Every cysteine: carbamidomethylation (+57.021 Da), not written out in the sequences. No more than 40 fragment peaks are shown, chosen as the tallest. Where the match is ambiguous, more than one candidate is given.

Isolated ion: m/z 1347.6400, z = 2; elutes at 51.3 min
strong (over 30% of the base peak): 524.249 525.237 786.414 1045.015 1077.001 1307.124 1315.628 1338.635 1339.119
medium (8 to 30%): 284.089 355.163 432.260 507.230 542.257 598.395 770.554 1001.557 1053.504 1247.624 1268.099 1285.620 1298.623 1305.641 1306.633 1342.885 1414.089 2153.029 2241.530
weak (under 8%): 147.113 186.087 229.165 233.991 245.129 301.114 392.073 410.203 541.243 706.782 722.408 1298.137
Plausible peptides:
#1 QLGQDPFFDMHM[Oxidation]MVSKPEQWVK (0.25)
#2 QLGQDPFFDMHMM[Oxidation]VSKPEQWVK (0.20)
#3 QLGQDPFFDM[Oxidation]HMMVSKPEQWVK (0.15)
The site of the modification is ambiguous.
Observed mass: 2693.265 Da
Assigned peaks (top candidate): y1 at 147.113, internal GQ at 186.087, internal PF at 245.129, internal GQD at 301.114, internal PEQ at 355.163, b4-17 at 410.203, y3 at 432.260, b5-18 at 524.249, b5-17 at 525.237, internal PEQW at 541.243, b5 at 542.257, y6 at 786.414, y8 at 1001.557, y17^2 at 1077.001, precursor-64^2 at 1315.628, precursor-18^2 at 1338.635, precursor-17^2 at 1339.119, y17 at 2153.029

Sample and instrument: Organism of origin: Homo sapiens. The protease used was trypsin. These are HCD spectra.